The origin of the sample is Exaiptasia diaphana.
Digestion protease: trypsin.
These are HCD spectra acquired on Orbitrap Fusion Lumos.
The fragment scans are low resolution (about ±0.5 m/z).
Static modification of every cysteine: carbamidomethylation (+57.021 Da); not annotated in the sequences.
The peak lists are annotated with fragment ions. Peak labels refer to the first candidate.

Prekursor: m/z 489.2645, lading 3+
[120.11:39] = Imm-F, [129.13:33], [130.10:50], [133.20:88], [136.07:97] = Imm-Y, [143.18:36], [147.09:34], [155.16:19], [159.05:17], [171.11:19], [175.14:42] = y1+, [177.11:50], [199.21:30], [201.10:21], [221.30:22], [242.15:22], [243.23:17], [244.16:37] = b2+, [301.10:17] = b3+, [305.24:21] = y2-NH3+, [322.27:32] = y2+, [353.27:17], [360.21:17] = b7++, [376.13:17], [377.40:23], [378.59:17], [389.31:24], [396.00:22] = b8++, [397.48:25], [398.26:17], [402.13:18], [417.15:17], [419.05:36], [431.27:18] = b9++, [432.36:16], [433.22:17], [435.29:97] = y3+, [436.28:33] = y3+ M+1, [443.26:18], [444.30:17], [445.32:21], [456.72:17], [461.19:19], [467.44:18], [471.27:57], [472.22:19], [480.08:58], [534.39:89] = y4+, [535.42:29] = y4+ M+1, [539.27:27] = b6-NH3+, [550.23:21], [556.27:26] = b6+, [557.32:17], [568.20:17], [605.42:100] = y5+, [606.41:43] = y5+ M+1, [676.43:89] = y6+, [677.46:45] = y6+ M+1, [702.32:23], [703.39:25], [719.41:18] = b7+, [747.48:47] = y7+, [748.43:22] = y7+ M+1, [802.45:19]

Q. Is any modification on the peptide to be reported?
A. No reportable modification.

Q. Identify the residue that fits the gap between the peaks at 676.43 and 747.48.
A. That is a gap of 71.05, so it matches alanine (A) (residue mass 71.04).

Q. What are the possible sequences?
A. NEGIAAYAAAVLFR
Chance of being right: 0.99